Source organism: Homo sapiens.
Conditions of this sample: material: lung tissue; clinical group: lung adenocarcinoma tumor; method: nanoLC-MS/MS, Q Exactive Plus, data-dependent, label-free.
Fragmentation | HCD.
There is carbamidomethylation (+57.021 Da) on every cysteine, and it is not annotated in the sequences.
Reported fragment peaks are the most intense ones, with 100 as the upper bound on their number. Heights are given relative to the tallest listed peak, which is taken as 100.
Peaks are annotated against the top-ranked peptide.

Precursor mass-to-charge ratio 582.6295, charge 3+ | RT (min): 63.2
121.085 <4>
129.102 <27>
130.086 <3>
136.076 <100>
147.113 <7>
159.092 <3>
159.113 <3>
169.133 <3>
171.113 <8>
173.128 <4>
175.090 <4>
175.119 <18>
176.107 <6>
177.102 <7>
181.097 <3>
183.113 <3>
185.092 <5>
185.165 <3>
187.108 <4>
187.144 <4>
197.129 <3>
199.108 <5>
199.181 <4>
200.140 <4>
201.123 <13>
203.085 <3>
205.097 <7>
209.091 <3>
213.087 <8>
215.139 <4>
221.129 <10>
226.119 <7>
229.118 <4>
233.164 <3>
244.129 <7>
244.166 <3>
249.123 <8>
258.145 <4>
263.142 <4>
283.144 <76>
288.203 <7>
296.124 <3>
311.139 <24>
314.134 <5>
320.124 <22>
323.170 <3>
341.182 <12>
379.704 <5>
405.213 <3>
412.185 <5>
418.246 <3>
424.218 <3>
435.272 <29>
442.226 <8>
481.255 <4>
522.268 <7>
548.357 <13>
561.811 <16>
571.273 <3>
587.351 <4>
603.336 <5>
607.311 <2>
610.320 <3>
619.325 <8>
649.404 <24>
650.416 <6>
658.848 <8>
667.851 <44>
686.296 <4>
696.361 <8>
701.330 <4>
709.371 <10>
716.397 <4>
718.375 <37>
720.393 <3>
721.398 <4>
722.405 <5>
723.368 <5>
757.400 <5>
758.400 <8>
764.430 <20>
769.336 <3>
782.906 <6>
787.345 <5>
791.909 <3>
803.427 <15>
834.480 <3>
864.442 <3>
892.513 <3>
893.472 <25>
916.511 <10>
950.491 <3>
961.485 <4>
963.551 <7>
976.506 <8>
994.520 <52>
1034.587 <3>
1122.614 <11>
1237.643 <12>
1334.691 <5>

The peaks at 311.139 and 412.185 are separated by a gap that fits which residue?
For a gap of 101.046, the match is threonine (T), with residue mass 101.048.

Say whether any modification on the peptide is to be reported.
Yes, the peptide is modified: deamidation on N5.

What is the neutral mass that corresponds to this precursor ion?
It comes to 1744.867 Da, via (m/z − 1.00728) × 3.

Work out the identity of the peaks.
{"y(1)": 175.119, "y(2)": 288.203, "y(3)": 435.272, "y(4)": 548.357, "y(5)": 649.404, "y(6)": 764.430, "y(7)": 893.472, "y(8)": 994.520, "y(9)": 1122.614, "y(9)^2+": 561.811, "y(10)": 1237.643, "y(10)^2+": 619.325, "y(11)": 1334.691, "y(11)^2+": 667.851, "y(12)^2+": 718.375, "y(13)^2+": 791.909, "b(2)": 311.139, "b(3)": 412.185, "y(3)-NH3": 418.246, "y(8)-H2O": 976.506, "y(10)-H2O^2+": 610.320, "y(11)-H2O^2+": 658.848, "y(12)-H2O^2+": 709.371, "y(13)-H2O^2+": 782.906, "a(2)": 283.144, "int TP-CO": 171.113, "int TP-H2O": 181.097, "int PN(deam)-CO": 185.092, "int TI-CO": 187.144, "int TI-H2O": 197.129, "int TP": 199.108, "int PN(deam)": 213.087, "int TI": 215.139, "int N(deam)K": 244.129, "int TPN(deam)-H2O": 296.124, "int TPN(deam)": 314.134, "int PN(deam)K": 341.182, "int TPN(deam)K": 442.226, "int PN(deam)KTE": 571.273, "int PN(deam)KTED": 686.296, "imm Y": 136.076}

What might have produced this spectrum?
- YFTPN(deam)KTEDTIFLR, 99%
Looks chimeric with: FTISEAVLER, 2+, precursor 582.82. Ions: b(2) 249.123, y(5) 587.351, y(6) 716.397, y(7) 803.427, y(8) 916.511